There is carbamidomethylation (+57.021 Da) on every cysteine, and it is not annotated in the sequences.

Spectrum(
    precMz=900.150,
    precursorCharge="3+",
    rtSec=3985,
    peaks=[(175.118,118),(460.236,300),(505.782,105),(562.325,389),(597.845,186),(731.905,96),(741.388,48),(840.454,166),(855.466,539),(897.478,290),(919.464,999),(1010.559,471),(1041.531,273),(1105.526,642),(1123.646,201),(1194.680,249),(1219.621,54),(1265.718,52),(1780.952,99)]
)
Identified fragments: y1 at 175.12, y8 2+ at 460.24, b10 2+ at 505.78, b11 2+ at 562.33, b12 2+ at 597.85, b15-H2O 2+ at 731.91, b7 at 741.39, b8 at 840.45, y8-CH4SO at 855.47, b9 at 897.48, y8 at 919.46, b10 at 1010.56, y10-CH4SO at 1041.53, y10 at 1105.53, b11 at 1123.65, b12 at 1194.68, b13 at 1265.72
Peptide: RVDIGEAVGIIAAQSIGEPGTQLTM[Oxidation]R (prob. 85%)
Theoretical neutral mass: 2697.4120 Da
Backbone bonds with an ion: 10 of 25
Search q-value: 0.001
Precursor neutral mass: 2697.428 Da
Order taken from the database: R1-A7, Q14-I16, G17-E18, P19-M25

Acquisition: Proteolysis was carried out with trypsin. Data were collected on Q Exactive.